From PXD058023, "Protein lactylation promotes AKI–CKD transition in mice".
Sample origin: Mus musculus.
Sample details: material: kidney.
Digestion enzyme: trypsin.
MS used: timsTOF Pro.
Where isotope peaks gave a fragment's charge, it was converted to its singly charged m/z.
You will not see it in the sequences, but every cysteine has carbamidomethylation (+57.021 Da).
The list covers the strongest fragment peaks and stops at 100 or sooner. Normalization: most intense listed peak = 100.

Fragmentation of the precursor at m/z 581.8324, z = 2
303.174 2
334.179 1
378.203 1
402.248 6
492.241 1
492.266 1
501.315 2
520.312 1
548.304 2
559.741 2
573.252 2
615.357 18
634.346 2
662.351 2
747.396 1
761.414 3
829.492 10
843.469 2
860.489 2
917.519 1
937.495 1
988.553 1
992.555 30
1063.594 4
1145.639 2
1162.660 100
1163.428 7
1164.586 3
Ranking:
* VAYK(hib)NVVGAR [fairly confident]
PTMs: hydroxyisobutyrylation on K4 | Calculated mass: 1161.6506 Da | Precursor mass error: -0.3 ppm | Matched intensity: 89% | Backbone bonds with an ion: 9 of 9
Peak assignments:
1162.66: parent
992.56: y8
615.36: y6
829.49: y7
402.25: y4
1063.59: y9
761.41: b6
548.30: b4
860.49: b7
303.17: y3
501.32: y5
843.47: b7-NH3
662.35: b5
917.52: b8
334.18: b3
520.31: a4
378.20: int YK(hib)
988.55: b9